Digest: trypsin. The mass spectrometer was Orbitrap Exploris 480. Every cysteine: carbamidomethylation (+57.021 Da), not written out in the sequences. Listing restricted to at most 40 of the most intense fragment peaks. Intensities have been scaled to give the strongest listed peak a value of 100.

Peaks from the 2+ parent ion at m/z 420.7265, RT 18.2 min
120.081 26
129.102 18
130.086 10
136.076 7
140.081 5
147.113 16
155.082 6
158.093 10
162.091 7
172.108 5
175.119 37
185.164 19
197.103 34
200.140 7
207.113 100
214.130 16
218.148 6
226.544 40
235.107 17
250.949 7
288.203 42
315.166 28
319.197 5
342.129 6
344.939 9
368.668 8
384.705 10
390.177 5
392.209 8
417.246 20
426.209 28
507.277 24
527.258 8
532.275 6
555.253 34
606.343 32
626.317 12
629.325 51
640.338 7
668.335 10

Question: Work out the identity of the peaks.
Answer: 147.11 -> y1 | 218.15 -> y2 | 319.20 -> y3 | 507.28 -> y5 | 606.34 -> y6 | 235.11 -> b2 | 129.10 -> y1-H2O | 130.09 -> y1-NH3 | 200.14 -> y2-H2O | 207.11 -> a2 | 120.08 -> imm(F)

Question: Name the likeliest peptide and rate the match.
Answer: SFVSTTAK 0.98

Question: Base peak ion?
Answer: m/z: 207.113 | Ion: a2 | Description: the first 2 residues (SF), charge 1+, minus CO

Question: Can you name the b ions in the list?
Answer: b2.

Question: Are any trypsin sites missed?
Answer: Zero.